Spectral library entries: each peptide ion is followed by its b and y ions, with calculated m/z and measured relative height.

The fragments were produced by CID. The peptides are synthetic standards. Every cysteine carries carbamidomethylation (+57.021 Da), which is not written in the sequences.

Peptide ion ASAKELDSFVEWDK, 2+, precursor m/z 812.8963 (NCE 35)
262.140	5	y2
358.208	5	b4
448.219	25	y3
487.251	19	b5
577.262	27	y4
589.290	1	b11++
600.335	17	b6
676.330	16	y5
698.343	31	y11++
715.362	67	b7
733.862	30	y12++
739.844	2	b13++
777.378	8	y13++
802.394	4	b8
823.398	6	y6
910.430	100	y7
949.463	9	b9
1025.457	48	y8
1048.531	20	b10
1138.542	60	y9
1177.573	20	b11
1267.584	60	y10
1363.653	10	b12
1395.679	4	y11
1466.716	2	y12
1478.680	16	b13

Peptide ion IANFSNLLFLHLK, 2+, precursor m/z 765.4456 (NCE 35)
260.197	9	y2
299.171	10	b3
397.256	31	y3
446.240	8	b4
499.313	2	y8++
510.340	45	y4
533.272	3	b5
542.829	5	y9++
616.364	11	y10++
635.851	3	b11++
647.315	8	b6
657.408	93	y5
673.385	99	y11++
692.393	3	b12++
708.904	36	y12++
770.492	42	y6
873.483	16	b8
883.576	31	y7
997.619	50	y8
1020.551	16	b9
1084.651	100	y9
1133.635	14	b10
1231.720	30	y10
1270.694	25	b11
1345.763	15	y11
1383.778	17	b12
1416.800	2	y12

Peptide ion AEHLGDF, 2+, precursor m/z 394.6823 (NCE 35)
166.086	59	y1
201.087	3	b2
281.113	12	y2
312.143	9	b6++
338.135	12	y3
451.219	17	y4
508.251	14	b5
588.278	6	y5
623.278	100	b6
717.320	2	y6

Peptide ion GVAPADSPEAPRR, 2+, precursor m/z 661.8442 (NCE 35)
325.187	1	b4
363.206	2	y6++
406.722	100	y7++
428.273	5	y3
464.236	2	y8++
499.310	20	y4
511.251	8	b6
548.281	23	y10++
583.799	9	y11++
598.283	3	b7
628.353	2	y5
725.405	4	y6
812.437	35	y7
824.378	7	b9
895.416	1	b10
1095.554	2	y10
1148.569	4	b12
1166.591	2	y11

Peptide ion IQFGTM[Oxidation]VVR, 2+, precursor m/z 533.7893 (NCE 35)
175.119	4	y1
242.150	36	b2
274.187	3	y2
373.256	3	y3
389.218	11	b3
413.218	6	y7++
446.240	1	b4
477.247	7	y8++
520.291	4	y4
621.339	4	y5
678.360	22	y6
793.391	1	b7
825.429	100	y7
892.460	4	b8

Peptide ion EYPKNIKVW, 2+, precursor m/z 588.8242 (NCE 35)
205.097	17	y1
273.176	2	y4++
293.113	6	b2
304.166	30	y2
330.197	2	y5++
373.198	4	b6++
390.166	2	b3
394.245	4	y6++
432.261	11	y3
437.245	5	b7++
442.771	100	y7++
486.779	28	b8++
518.261	6	b4
524.303	45	y8++
545.345	14	y4
632.304	4	b5
659.388	18	y5
745.388	12	b6
787.482	15	y6
873.483	19	b7
884.535	51	y7
972.551	14	b8

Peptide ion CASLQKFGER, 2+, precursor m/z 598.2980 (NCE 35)
175.119	13	y1
232.075	30	b2
304.162	7	y2
319.107	33	b3
361.183	50	y3
382.706	2	y6++
432.191	10	b4
439.248	5	y7++
446.721	3	b8++
482.764	88	y8++
508.251	100	y4
511.242	3	b9++
518.283	32	y9++
560.250	22	b5
636.346	90	y5
688.345	8	b6
764.405	92	y6
835.413	22	b7
877.489	43	y7
892.435	5	b8
964.521	90	y8
1021.477	30	b9
1035.558	3	y9

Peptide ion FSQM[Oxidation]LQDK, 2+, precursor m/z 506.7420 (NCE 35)
147.113	3	y1
235.108	21	b2
262.140	51	y2
363.166	7	b3
389.692	100	y6++
390.198	5	y3
433.208	36	y7++
623.286	21	b5
650.318	51	y5
751.344	35	b6
778.376	68	y6
865.408	41	y7
866.371	34	b7

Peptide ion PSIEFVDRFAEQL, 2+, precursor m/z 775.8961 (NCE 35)
260.160	5	y2
389.203	5	y3
427.219	11	b4
460.240	3	y4
546.280	8	b9++
574.287	13	b5
581.798	8	b10++
607.309	8	y5
627.312	3	y10++
646.320	29	b11++
673.356	18	b6
710.349	100	b12++
727.370	3	y12++
763.410	18	y6
788.383	11	b7
878.437	24	y7
944.484	18	b8
977.505	16	y8
1091.552	18	b9
1124.573	21	y9
1162.589	39	b10
1253.616	11	y10
1291.632	47	b11
1366.700	5	y11

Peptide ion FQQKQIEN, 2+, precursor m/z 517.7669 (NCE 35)
262.103	20	y2
266.648	1	b4++
276.134	61	b2
375.187	8	y3
380.203	2	y6++
387.219	9	b6++
404.193	17	b3
444.233	23	y7++
451.740	42	b7++
503.246	46	y4
532.288	5	b4
631.341	27	y5
660.346	11	b5
759.400	100	y6
773.430	73	b6
887.458	1	y7
902.473	77	b7